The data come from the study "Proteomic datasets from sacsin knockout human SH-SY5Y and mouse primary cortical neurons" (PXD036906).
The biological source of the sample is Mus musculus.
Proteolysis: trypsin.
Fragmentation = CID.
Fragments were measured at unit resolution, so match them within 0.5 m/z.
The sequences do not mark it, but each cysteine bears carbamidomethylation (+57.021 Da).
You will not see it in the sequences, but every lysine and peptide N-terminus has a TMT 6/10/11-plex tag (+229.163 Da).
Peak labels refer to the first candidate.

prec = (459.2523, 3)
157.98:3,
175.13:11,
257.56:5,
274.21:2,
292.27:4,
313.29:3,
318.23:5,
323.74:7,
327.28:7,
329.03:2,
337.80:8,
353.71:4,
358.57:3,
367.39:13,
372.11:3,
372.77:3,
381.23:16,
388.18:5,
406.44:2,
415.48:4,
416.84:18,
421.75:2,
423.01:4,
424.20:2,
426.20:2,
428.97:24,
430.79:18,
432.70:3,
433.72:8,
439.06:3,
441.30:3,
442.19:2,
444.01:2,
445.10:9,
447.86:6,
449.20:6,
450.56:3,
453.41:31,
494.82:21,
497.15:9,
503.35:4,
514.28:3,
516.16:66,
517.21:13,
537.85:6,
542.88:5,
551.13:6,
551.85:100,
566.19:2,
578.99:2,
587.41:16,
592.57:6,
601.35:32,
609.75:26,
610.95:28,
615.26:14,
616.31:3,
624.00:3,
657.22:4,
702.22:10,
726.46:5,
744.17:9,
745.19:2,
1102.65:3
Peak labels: 551.85 [b9++], 516.16 [y5+], 601.35 [b10++], 453.41 [p-H2O+++], 494.82 [b8++], 430.79 [b6++], 381.23 [b5++], 615.26 [y6+], 517.21 [y5+ 13C], 175.13 [y1+], 702.22 [y7+], 497.15 [b3-NH3+], 337.80 [b4++], 388.18 [y3+], 657.22 [b4-NH3+], 157.98 [y1-NH3+], 514.28 [b3+], 616.31 [y6+ 13C], 1102.65 [b9+], 426.20 [b2-NH3+], 274.21 [y2+]
Sequence: RGACSVGANVR
Match confidence: firm
Theoretical neutral mass: 1374.7353 Da
Backbone bonds with an ion: 7 of 10
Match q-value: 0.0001
Protein's organism: Mus musculus